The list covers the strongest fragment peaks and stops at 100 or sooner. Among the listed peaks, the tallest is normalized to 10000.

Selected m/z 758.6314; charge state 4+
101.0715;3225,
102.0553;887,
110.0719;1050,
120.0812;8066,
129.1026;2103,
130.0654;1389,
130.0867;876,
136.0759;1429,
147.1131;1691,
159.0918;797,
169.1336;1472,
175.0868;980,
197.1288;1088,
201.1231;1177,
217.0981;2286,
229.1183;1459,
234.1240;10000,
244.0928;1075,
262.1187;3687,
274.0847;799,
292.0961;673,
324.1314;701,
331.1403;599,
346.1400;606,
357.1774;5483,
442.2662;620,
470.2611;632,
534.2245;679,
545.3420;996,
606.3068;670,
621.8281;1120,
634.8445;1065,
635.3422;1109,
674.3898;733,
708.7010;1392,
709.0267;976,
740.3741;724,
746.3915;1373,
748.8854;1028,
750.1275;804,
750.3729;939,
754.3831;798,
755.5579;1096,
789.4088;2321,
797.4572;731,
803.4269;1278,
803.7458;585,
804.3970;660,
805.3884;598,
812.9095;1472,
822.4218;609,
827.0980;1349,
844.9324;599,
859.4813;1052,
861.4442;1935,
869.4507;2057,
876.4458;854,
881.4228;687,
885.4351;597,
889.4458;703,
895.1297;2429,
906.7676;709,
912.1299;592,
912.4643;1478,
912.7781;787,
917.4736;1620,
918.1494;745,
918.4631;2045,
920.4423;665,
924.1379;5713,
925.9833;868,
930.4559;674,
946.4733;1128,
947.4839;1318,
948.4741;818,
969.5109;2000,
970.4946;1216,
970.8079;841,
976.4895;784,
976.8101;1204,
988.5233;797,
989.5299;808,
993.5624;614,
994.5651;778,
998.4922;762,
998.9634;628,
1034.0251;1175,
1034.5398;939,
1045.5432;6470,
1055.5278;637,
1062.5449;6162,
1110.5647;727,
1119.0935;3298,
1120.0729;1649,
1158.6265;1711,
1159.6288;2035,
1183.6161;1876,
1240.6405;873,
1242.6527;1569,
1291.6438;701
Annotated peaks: y1 = 147.1131, y4 = 545.3420, y5 = 674.3898, y6 = 789.4088, y7 = 876.4458, y8 = 947.4839, y12^2 = 748.8854, y13^2 = 812.9095, y14^2 = 869.4507, y15^2 = 925.9833, y16^2 = 969.5109, y17^2 = 1034.0251, y18^2 = 1062.5449, y18^3 = 708.7010, y19^2 = 1119.0935, y19^3 = 746.3915, y20^2 = 1183.6161, y21^3 = 827.0980, y22^2 = 1291.6438, y22^3 = 861.4442, y23^3 = 895.1297, y24^3 = 924.1379, b2 = 262.1187, y1-18 = 129.1026, y1-17 = 130.0867, y8-17 = 930.4559, y12-17^2 = 740.3741, y13-17^2 = 804.3970, y15-17^2 = 917.4736, y19-17^2 = 1110.5647, b3-18 = 331.1403, a2 = 234.1240, prec-17^4 = 754.3831, int SL = 201.1231, int STC-18 = 274.0847, int STC = 292.0961, int SLLQ = 442.2662, immonium Q = 101.0715, immonium E = 102.0553, immonium H = 110.0719, immonium F = 120.0812
Best hit: NFSTCLELGESLLQRQHQASDEIREK (very strong, 99%)
Mods: none; Chemical formula: C127H207N39O45S; Monoisotopic mass: 3030.4829 Da; Bond coverage: 19 of 25; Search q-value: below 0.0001; From protein: Spectrin beta chain, erythrocytic (Sptb, P15508); Position in protein: 1949-1974
Probable co-eluting peptide: LDQIGEDELELLK/2 at m/z 757.91, with b2 = 229.1183, b3 = 357.1774, b4 = 470.2611, y7 = 859.4813, y8 = 988.5233, y9 = 1045.5432, y10 = 1158.6265

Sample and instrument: Origin (species): Mus musculus. Recorded for this sample: strain: C57BL/10J; extract: SDS lysate, MED FASP LysC and trypsin digest. The enzyme used for digestion was trypsin. Tandem mass spectra were obtained on Q Exactive HF by means of HCD fragmentation.